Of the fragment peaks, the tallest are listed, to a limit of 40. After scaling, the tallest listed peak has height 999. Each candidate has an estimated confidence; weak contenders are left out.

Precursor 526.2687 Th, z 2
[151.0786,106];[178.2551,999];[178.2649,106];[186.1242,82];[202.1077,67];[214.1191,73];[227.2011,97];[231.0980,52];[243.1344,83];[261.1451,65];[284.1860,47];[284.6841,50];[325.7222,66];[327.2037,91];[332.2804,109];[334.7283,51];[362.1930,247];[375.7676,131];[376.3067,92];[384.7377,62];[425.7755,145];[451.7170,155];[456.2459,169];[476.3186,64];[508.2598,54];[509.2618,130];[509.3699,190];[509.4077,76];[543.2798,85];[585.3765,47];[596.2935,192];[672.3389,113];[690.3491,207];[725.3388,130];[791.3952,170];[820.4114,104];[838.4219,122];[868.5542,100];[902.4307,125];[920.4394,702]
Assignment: NVIESFTEL (0.99)
Elemental formula: C47H74N10O17; Precursor error: -0.5 ppm; Explained intensity: 51%; Cleavages seen: 7 of 8; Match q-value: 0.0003; Taxon: Homo sapiens; Measured neutral mass: 1050.523 Da; Order not shown by the fragments: N1-V2
Annotated peaks: 186.1242 is a2; 214.1191 is b2; 231.0980 is internal-TE; 243.1344 is y2-H2O; 261.1451 is y2; 327.2037 is b3; 362.1930 is y3; 456.2459 is b4; 509.2618 is y4; 543.2798 is b5; 596.2935 is y5; 672.3389 is b6-H2O; 690.3491 is b6; 725.3388 is y6; 791.3952 is b7; 820.4114 is y7-H2O; 838.4219 is y7; 902.4307 is b8-H2O; 920.4394 is b8

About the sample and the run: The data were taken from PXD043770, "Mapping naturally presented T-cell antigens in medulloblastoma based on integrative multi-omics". The sample was sourced from Homo sapiens. The spectra come from peptides that were not subjected to protease digestion. Mass spectrometer: Orbitrap Fusion Lumos. Fragmentation method: CID.